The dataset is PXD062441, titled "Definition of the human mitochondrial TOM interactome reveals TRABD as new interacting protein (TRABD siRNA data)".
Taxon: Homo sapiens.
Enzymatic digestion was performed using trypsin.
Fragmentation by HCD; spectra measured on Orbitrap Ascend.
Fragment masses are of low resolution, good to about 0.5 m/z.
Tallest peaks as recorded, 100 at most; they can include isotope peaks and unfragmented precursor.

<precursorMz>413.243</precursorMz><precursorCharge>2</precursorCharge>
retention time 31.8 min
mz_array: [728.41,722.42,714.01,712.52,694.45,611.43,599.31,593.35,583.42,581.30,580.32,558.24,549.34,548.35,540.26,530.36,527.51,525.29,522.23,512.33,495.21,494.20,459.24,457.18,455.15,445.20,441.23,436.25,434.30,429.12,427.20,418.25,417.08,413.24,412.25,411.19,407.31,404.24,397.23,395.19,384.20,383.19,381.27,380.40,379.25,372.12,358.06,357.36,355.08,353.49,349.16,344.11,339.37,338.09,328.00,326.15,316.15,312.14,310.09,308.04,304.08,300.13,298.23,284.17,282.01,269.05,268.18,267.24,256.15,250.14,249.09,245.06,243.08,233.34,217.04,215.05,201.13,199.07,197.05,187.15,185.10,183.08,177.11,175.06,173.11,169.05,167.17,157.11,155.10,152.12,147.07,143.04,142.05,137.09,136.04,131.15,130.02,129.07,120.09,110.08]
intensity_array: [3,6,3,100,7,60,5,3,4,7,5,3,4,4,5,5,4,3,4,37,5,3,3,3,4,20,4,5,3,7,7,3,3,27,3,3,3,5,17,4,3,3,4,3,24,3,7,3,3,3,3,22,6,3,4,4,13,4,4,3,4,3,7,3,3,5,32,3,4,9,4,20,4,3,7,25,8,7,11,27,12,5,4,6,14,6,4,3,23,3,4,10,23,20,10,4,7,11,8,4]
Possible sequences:
- ITVDELK[Label:13C(6)15N(2)]	95%
- LTVDELK[Label:13C(6)15N(2)]	5%
Modifications: a heavy SILAC label on K7
Elemental formula: C30[13C]6H64N6[15N]2O13
Bond coverage: 6 of 6
Order not fixed by the main ion series: none
Interpreted peaks for the first candidate: [(155.10, "y1"), (268.18, "y2"), (397.23, "y3"), (512.33, "y4"), (611.43, "y5"), (712.52, "y6"), (215.05, "b2"), (429.12, "b4"), (558.24, "b5"), (137.09, "y1-H2O"), (250.14, "y2-H2O"), (379.25, "y3-H2O"), (197.05, "b2-H2O"), (411.19, "b4-H2O"), (540.26, "b5-H2O"), (187.15, "a2"), (380.40, "y3-H2O isotope")]